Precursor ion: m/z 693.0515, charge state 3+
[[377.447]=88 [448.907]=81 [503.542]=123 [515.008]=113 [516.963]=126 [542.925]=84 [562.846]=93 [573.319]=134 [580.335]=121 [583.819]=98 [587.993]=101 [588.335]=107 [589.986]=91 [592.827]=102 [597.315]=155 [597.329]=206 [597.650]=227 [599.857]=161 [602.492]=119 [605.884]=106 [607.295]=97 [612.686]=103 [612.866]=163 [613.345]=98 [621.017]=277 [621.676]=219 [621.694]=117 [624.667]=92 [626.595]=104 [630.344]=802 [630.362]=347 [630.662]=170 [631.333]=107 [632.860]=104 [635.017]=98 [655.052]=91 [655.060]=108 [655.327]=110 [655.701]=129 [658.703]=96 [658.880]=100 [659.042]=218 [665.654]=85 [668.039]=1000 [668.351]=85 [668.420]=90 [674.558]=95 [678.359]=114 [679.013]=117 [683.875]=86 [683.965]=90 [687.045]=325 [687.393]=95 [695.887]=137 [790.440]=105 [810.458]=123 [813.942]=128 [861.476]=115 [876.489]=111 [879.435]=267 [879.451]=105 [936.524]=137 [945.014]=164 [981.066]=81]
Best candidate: (+42.01)-AEKQKHDGRVKIGHYVLG
Est. probability: 0.60
Lower-ranked matches: another sequence or form [0.40]
Precursor neutral mass: 2076.133 Da
Peak identities: 687.045 [precursor-H2O+++] | 879.435 [b7] | 945.014 [b16++] | 599.857 [y11++] | 813.942 [b14++]

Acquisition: Origin (species): Mus musculus. Sample details: material: liver; extract: endogenous peptide extract. There was no protease digestion in this experiment. The instrument used was timsTOF HT.